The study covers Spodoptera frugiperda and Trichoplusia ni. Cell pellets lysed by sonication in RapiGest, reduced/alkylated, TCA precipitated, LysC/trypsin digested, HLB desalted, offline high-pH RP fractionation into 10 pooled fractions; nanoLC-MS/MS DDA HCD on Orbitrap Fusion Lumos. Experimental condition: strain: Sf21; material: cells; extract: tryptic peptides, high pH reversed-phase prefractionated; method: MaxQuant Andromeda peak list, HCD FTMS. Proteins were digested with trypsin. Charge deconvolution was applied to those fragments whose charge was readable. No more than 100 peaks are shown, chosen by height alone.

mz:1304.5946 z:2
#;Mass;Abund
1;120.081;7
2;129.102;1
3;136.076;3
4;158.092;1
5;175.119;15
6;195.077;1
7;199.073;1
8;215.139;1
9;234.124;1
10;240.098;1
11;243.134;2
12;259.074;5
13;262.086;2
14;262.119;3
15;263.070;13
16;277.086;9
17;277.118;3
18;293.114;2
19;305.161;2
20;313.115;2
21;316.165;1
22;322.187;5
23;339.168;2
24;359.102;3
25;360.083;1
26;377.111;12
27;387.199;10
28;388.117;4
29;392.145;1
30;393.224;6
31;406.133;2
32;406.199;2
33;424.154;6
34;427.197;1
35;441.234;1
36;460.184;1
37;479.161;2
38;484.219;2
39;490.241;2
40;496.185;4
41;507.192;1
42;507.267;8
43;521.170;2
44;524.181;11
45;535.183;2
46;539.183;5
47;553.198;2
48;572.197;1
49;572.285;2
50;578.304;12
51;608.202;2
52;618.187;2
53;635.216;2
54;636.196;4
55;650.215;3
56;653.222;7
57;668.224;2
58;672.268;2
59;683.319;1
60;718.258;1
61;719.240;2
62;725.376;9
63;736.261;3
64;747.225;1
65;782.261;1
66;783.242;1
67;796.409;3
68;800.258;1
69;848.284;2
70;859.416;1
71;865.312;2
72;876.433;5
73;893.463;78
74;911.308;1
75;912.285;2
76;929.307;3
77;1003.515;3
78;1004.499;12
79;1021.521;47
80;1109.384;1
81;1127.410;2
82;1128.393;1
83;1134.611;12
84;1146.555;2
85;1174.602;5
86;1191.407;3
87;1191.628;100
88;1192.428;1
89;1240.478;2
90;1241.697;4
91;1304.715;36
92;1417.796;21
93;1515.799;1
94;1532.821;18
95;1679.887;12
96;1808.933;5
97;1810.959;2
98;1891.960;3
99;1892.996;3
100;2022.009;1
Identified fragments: 120.081: F immonium, 158.092: y1-NH3, 175.119: y1, 199.073: b2-CH4SO, 234.124: int. NF-CO, 259.074: int. EM[Oxidation]-H2O, 262.119: int. NF, 263.070: b2, 277.086: int. EM[Oxidation], 277.118: int. FE, 305.161: y2-NH3, 313.115: b3-CH4SO, 316.165: int. PAF, 322.187: y2, 359.102: b3-H2O, 360.083: b3-NH3, 377.111: b3, 392.145: int. EFD, 393.224: y3, 424.154: int. FEM[Oxidation], 460.184: b4-CH4SO, 490.241: y4-NH3, 496.185: a4, 507.267: y4, 524.181: b4, 539.183: int. M[Oxidation]EFD, 553.198: int. FEM[Oxidation]E, 572.285: int. PAFANA, 578.304: y5, 635.216: b5-H2O, 636.196: b5-NH3, 653.222: b5, 725.376: y6, 736.261: b6-CH4SO, 796.409: y7, 800.258: b6, 876.433: y8-NH3, 893.463: y8, 929.307: b7, 1004.499: y9-NH3, 1021.521: y9, 1134.611: y10, 1174.602: y11-NH3, 1191.407: b9, 1191.628: y11, 1240.478: b10-CH4SO, 1417.796: y13, 1515.799: y14-NH3, 1532.821: y14, 1679.887: y15, 1808.933: y16, 1891.960: y17-CH4SO
First choice: M[Oxidation]DNFEM[Oxidation]EFDLIGIQPAFANAFR, 99%
Formula: C117H170N28O36S2; Calculated mass: 2607.1774 Da; Precursor mass error: -1.1 ppm; Explained intensity: 80%; Bonds covered: 19 of 21; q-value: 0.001; Measured neutral mass: 2607.175 Da; Order taken from the database: M1-D2